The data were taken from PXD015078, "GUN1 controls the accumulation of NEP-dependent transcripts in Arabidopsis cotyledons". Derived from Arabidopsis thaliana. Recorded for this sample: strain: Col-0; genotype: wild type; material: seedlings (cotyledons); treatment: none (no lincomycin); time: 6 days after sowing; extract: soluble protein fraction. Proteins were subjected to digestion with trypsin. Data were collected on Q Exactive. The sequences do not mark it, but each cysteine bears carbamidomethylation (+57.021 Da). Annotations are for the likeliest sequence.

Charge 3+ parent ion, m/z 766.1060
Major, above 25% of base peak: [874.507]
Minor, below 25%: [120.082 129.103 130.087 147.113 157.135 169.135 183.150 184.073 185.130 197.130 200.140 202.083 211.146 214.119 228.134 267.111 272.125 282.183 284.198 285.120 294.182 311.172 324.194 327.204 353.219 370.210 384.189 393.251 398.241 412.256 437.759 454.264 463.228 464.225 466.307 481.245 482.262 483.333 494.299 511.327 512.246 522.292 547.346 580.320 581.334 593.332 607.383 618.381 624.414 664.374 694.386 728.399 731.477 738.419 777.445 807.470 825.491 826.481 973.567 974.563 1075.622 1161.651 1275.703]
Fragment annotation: F immonium 120.082; y(1)-H2O+ 129.103; y(1)-NH3+ 130.087; y(1)+ 147.113; a(2)+ 157.135; internal PI-CO 183.150; internal SN-H2O 184.073; b(2)+ 185.130; y(3)++ 197.130; internal NI-CO 200.140; internal SN 202.083; internal PI 211.146; internal VN 214.119; internal NI 228.134; internal AAE 272.125; internal PIA 282.183; b(3)+ 284.198; y(2)+ 294.182; internal NPV 311.172; internal IVN 327.204; internal PIAA 353.219; y(3)+ 393.251; b(4)+ 398.241; y(8)++ 437.759; internal PIAAE 482.262; a(5)+ 483.333; b(5)-NH3+ 494.299; b(5)+ 511.327; y(4)+ 522.292; y(11)++ 581.334; y(5)+ 593.332; b(6)-NH3+ 607.383; b(6)+ 624.414; y(6)+ 664.374; y(7)+ 777.445; b(8)-H2O+ 807.470; b(8)+ 825.491; y(8)+ 874.507; y(9)+ 973.567; y(11)+ 1161.651; y(12)+ 1275.703
Possible identities:
  AIVNIISNPVNSTVPIAAEVFK - tentative
  AIVNLISNPVNSTVPIAAEVFK - tentative